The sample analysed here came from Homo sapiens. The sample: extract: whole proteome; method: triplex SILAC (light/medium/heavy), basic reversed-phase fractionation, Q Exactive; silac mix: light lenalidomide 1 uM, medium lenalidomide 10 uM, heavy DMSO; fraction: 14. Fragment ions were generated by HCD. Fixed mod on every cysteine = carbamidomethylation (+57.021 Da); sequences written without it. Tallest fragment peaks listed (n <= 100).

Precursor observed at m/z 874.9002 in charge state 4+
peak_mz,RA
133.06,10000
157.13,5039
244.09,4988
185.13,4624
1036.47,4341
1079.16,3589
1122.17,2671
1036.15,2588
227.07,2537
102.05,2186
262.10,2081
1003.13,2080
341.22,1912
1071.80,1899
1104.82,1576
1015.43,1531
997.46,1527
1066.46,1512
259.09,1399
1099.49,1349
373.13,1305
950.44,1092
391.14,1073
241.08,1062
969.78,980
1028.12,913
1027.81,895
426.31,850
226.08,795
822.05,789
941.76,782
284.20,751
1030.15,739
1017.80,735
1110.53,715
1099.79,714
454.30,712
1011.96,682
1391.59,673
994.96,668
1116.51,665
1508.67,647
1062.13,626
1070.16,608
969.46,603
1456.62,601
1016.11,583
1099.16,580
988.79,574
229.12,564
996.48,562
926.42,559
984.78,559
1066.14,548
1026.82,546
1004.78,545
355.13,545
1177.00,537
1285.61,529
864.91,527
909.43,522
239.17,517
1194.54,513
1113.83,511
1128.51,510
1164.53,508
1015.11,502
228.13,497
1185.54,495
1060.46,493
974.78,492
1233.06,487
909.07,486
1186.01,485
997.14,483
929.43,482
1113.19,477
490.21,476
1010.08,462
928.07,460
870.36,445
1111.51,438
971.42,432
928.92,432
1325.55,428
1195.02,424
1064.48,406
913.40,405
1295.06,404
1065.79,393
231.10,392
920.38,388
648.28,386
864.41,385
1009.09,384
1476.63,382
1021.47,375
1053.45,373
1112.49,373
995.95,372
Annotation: {"133.06": "y1 +N", "262.10": "y2 +E", "391.14": "y3 +E", "490.21": "y4 +V", "648.28": "y6 +GT", "994.96": "y18^2+", "909.07": "y25^3+", "1391.59": "y26^2+ +G", "928.07": "y26^3+", "1015.11": "y28^3+ +CT", "1071.80": "y30^3+ +GI", "1104.82": "y31^3+ +V", "185.13": "b2 +AL", "284.20": "b3 +V", "341.22": "b4 +G", "454.30": "b5 +I", "996.48": "b10", "1110.53": "b11 +N", "1508.67": "b15", "1011.96": "b20^2+", "950.44": "b27^3+", "969.46": "b28^3+ +G", "1003.13": "b29^3+ +T", "1036.15": "b30^3+ +V", "1079.16": "b31^3+ +E", "1122.17": "b32^3+ +E", "244.09": "y2-H2O", "373.13": "y3-H2O", "157.13": "a2", "426.31": "a5", "229.12": "int. EV", "231.10": "int. EE-CO", "241.08": "int. EE-H2O", "259.09": "int. EE", "102.05": "imm. E"}
Candidate peptides:
1) ALVGICTGHSNPGEDARDGDAEEVRELGTVEEN (near certain, 99%)
Chemical formula: C141H226N44O58S; Precursor mass error: -2.6 ppm; Backbone bonds with an ion: 16 of 32; From protein: Raftlin (RFTN1, Q14699); Organism: Homo sapiens; Observed mass: 3495.572 Da